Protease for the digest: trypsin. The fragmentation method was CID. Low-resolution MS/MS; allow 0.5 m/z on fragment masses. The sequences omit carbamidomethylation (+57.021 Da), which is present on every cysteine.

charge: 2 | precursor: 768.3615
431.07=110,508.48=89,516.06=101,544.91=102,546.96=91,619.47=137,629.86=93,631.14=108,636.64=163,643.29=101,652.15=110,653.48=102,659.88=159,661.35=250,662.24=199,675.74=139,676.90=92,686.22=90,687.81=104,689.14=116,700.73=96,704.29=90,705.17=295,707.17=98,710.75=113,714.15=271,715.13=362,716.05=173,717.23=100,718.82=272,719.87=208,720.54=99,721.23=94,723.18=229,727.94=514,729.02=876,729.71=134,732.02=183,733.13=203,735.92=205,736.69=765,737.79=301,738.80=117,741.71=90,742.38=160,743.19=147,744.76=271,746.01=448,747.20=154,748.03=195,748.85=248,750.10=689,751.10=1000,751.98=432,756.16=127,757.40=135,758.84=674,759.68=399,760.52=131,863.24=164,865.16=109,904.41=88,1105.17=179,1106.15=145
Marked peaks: b4 (431.07)
Proposed peptide: DPAFNQM(+15.99)AEQLQK [fairly high, 90%]
PTMs: oxidation on M7 | Calculated monoisotopic mass: 1534.7086 Da | Mass error: -0.1 ppm | Explained intensity: 1% | Bond coverage: 1 of 12 | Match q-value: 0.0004 | Observed mass: 1534.708 Da